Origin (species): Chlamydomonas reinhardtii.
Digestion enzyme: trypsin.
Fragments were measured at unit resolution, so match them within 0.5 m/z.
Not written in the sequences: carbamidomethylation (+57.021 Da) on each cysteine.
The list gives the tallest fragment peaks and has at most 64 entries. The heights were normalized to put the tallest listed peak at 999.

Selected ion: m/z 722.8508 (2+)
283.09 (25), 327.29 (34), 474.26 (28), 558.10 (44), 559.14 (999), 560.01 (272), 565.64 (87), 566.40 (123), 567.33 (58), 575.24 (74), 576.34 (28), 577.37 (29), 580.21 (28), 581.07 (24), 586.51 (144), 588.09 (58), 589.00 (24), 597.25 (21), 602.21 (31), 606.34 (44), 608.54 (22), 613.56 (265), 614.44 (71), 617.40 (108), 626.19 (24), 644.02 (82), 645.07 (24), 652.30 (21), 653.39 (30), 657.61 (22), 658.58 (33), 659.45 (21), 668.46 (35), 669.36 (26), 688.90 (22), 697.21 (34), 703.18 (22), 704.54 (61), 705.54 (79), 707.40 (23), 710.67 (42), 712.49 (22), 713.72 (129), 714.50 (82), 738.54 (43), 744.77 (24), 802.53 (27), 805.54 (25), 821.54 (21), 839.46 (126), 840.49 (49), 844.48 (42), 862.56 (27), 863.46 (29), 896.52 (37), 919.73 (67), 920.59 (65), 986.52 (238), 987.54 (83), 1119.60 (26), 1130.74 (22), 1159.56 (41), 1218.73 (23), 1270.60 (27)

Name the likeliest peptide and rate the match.
SADGKFTYTIADR, 99%

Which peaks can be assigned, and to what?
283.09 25 n/a
327.29 34 n/a
474.26 28 y4
558.10 44 n/a
559.14 999 n/a
560.01 272 n/a
565.64 87 n/a
566.40 123 n/a
567.33 58 n/a
575.24 74 y5
576.34 28 y5+i
577.37 29 n/a
580.21 28 n/a
581.07 24 n/a
586.51 144 y10^2
588.09 58 n/a
589.00 24 n/a
597.25 21 n/a
602.21 31 n/a
606.34 44 b6
608.54 22 n/a
613.56 265 n/a
614.44 71 n/a
617.40 108 n/a
626.19 24 n/a
644.02 82 y11^2
645.07 24 n/a
652.30 21 n/a
653.39 30 n/a
657.61 22 n/a
658.58 33 n/a
659.45 21 n/a
668.46 35 n/a
669.36 26 n/a
688.90 22 n/a
697.21 34 n/a
703.18 22 n/a
704.54 61 n/a
705.54 79 n/a
707.40 23 b7
710.67 42 n/a
712.49 22 n/a
713.72 129 prec-H2O^2
714.50 82 n/a
738.54 43 y6
744.77 24 n/a
802.53 27 n/a
805.54 25 n/a
821.54 21 n/a
839.46 126 y7
840.49 49 y7+i
844.48 42 n/a
862.56 27 n/a
863.46 29 n/a
896.52 37 n/a
919.73 67 n/a
920.59 65 n/a
986.52 238 y8
987.54 83 y8+i
1119.60 26 n/a
1130.74 22 n/a
1159.56 41 n/a
1218.73 23 n/a
1270.60 27 b12

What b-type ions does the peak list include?
b6, b7 and b12.

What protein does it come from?
Uncharacterized protein (CHLRE_08g368850v5, A8J460), residues 52 to 64.